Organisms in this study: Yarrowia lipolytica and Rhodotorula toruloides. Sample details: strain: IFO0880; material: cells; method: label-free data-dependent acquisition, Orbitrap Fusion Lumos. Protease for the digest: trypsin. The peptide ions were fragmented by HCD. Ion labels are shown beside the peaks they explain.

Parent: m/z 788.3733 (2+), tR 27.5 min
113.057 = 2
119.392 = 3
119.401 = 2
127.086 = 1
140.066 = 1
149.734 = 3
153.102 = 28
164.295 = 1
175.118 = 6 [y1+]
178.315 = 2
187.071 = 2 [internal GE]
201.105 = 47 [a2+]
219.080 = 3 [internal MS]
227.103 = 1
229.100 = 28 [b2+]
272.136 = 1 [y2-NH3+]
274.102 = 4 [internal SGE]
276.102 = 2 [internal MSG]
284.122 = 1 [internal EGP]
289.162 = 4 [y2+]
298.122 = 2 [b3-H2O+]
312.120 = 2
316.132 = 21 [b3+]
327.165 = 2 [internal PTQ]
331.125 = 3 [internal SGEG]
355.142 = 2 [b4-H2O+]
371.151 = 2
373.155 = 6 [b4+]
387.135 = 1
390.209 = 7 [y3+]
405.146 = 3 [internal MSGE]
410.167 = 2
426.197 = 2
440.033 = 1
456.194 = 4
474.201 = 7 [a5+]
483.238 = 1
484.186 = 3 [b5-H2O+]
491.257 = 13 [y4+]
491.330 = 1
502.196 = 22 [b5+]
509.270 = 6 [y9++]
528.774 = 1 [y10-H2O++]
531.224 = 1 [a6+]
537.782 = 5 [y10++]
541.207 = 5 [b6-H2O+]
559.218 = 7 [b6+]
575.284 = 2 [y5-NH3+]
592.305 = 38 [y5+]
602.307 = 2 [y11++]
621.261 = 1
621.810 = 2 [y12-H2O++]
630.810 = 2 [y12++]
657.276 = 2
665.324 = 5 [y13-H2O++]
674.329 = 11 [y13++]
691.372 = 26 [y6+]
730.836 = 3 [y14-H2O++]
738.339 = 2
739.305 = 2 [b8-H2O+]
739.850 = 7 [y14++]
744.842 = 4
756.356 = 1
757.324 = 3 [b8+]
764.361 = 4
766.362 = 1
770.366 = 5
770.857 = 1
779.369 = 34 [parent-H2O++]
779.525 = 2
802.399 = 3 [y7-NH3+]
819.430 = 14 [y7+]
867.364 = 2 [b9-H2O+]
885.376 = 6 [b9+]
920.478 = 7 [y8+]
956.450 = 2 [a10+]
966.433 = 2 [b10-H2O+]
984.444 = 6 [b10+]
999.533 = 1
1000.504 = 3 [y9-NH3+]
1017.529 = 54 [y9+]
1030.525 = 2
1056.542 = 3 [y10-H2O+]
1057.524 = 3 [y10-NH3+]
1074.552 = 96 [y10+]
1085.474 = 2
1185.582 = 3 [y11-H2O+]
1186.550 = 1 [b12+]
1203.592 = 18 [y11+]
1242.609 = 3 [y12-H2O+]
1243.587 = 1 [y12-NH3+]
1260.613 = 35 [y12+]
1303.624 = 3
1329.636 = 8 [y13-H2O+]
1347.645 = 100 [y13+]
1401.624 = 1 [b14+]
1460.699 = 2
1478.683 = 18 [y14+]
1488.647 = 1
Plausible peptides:
1. PMSGEGPTQVTTTNR 0.99
Precursor error: -2.4 ppm
Matched intensity: 89%
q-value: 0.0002
Precursor neutral mass: 1574.732 Da
Order taken from the database: none